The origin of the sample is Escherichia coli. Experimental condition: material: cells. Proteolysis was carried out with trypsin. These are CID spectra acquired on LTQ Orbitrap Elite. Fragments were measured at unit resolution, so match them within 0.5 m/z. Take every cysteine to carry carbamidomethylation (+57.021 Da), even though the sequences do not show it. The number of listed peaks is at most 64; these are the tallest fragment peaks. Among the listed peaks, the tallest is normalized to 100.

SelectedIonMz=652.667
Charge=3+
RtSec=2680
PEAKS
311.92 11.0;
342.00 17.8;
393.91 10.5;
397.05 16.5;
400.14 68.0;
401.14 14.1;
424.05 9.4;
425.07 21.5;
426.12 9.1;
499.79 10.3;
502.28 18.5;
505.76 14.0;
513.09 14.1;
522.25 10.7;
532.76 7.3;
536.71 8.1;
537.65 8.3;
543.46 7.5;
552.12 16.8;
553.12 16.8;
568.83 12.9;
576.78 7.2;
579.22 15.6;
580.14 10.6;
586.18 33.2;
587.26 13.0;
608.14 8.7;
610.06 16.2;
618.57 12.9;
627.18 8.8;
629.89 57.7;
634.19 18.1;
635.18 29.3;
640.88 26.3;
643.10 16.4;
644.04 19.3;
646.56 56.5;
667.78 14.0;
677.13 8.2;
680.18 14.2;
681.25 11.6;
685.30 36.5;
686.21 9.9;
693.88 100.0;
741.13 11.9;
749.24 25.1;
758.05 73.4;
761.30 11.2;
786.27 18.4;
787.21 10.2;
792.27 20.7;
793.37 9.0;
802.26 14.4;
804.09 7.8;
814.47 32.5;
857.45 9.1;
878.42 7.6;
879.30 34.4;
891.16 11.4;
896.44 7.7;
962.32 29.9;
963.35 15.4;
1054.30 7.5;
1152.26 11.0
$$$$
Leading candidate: QAELQQTNDAATVADPRK (99%)
Theoretical neutral mass: 1954.9708 Da | Explained intensity: 59% | Cleavages seen: 13 of 17 | Residues the ladder does not order: D9-A10, A14-D15, P16-K18
Annotated peaks: {"y(3)": 400.14, "y(5)": 586.18, "y(6)": 685.30, "y(7)": 786.27, "y(8)": 857.45, "y(10)^2": 522.25, "y(11)^2": 579.22, "y(12)^2": 629.89, "y(13)^2": 693.88, "y(14)^2": 758.05, "y(15)^2": 814.47, "y(15)^3": 543.46, "y(16)^2": 879.30, "y(17)^3": 610.06, "b(3)-17": 311.92, "b(4)-18": 424.05, "b(4)-17": 425.07, "b(5)-18": 552.12, "b(5)-17": 553.12, "b(6)-18": 680.18, "b(11)-18^2": 576.78, "y(14)^3 or b(9)-18^2": 505.76, "p-18^3": 646.56, "y(3) 13C": 401.14, "y(5) 13C": 587.26, "y(6) 13C": 686.21, "y(7) 13C": 787.21}